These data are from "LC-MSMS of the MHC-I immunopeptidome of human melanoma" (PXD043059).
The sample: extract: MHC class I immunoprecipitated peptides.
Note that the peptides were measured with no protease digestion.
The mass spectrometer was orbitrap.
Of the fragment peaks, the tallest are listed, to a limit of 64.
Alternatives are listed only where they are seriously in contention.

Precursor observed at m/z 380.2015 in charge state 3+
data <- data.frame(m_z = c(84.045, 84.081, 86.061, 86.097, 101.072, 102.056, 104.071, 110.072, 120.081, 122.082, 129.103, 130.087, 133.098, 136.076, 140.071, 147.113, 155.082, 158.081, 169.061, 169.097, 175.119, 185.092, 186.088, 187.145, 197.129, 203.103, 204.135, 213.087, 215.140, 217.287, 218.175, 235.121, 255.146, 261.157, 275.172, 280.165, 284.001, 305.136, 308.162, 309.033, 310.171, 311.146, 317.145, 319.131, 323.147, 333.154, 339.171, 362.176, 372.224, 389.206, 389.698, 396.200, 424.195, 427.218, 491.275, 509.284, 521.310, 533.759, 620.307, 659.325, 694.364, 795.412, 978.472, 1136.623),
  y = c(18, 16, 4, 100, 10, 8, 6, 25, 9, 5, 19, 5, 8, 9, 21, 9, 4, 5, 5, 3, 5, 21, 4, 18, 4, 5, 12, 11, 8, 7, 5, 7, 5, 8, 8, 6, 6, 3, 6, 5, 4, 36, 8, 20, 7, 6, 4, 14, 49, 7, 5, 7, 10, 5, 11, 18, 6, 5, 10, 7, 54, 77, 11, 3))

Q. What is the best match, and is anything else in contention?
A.
- ETITGQHPAGK: 99%

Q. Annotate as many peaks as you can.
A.
y1: 147.113
y2: 204.135
y3: 275.172
y4: 372.224
y5: 509.284
y5^2+: 255.146
y7: 694.364
y8: 795.412
y1-18: 129.103
y1-17: 130.087
y7-17^2+: 339.171
y8-18^2+: 389.206
y8-17^2+: 389.698
b2-18: 213.087
b4-18: 427.218
a1: 102.056
a2: 203.103
int PA: 169.097
int GQ: 186.088
int TI-28: 187.145
int TI-18: 197.129
int TI: 215.140
int HP: 235.121
int GQH: 323.147
int TGQH: 424.195
imm E-18: 84.045
imm K-17: 84.081
imm L/I: 86.097
imm Q: 101.072
imm H: 110.072

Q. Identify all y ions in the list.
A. y1, y2, y3, y4, y5, y7 and y8.